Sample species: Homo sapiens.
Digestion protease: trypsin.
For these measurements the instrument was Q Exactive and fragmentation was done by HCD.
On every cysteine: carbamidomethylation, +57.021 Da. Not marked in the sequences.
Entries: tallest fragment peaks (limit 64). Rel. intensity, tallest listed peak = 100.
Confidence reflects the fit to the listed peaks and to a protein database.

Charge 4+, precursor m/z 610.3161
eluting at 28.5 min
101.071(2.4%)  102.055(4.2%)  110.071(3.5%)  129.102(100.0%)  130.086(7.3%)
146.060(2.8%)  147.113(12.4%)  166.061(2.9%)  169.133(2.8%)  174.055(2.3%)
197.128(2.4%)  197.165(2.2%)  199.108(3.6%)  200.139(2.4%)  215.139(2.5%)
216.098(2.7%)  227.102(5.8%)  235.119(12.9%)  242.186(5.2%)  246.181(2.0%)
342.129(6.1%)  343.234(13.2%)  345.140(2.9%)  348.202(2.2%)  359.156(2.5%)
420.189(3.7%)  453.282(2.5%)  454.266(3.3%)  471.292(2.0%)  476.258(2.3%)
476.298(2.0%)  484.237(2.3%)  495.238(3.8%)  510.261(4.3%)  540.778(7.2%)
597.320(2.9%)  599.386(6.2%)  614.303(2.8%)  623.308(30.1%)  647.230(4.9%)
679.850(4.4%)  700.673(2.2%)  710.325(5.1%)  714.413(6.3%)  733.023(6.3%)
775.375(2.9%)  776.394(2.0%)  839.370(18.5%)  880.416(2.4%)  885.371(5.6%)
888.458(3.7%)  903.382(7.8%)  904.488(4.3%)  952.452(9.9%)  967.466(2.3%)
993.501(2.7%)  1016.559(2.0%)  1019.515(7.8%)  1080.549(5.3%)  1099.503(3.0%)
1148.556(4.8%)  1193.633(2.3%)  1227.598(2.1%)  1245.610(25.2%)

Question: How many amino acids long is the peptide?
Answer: It has 20 residues.

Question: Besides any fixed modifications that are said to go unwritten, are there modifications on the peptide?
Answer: Yes. Reportable: oxidation on M6 and oxidation to kynurenine on W14.

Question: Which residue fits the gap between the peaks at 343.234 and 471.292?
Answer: The gap equals 128.058 and corresponds to glutamine (Q), which has a residue mass of 128.059.

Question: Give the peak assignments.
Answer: y1 +K = 147.113, y2 +V = 246.181, y3 +P = 343.234, y4 +Q = 471.292, y5 +K = 599.386, y6 +D = 714.413, y7 +W[Trp->Kynurenin] = 904.488, y8 +D = 1019.515, y8++ = 510.261, y9 +E = 1148.556, y10 +P = 1245.610, y10++ = 623.308, y11++ +L = 679.850, y17+++ = 700.673, y18+++ +P = 733.023, b2 +IK = 242.186, b4 +PH = 476.298, b8++ = 476.258, b9 +E = 1080.549, b9++ = 540.778, b10 +L = 1193.633, b10++ = 597.320, y1-H2O = 129.102, y1-NH3 = 130.086, y4-H2O = 453.282, y4-NH3 = 454.266, y10-H2O = 1227.598, y10-H2O++ = 614.303, PV-CO internal = 169.133, PV internal = 197.128, PE-CO internal = 199.108, SQ internal = 216.098, PE internal = 227.102, PH internal = 235.119, PED internal = 342.129, SQE internal = 345.140, PHL internal = 348.202, PHLM[Oxidation] internal = 495.238, PEDW[Trp->Kynurenin]D internal = 647.230, PHLM[Oxidation]SQ internal = 710.325, imm. Q = 101.071, imm. E = 102.055, imm. H = 110.071

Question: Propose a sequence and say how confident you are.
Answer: {"IKPHLM[Oxidation]SQELPEDW[Trp->Kynurenin]DKQPVK": "good, 90%"}

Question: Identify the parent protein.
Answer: Protein disulfide-isomerase (P4HB, P07237), residues 351 to 370.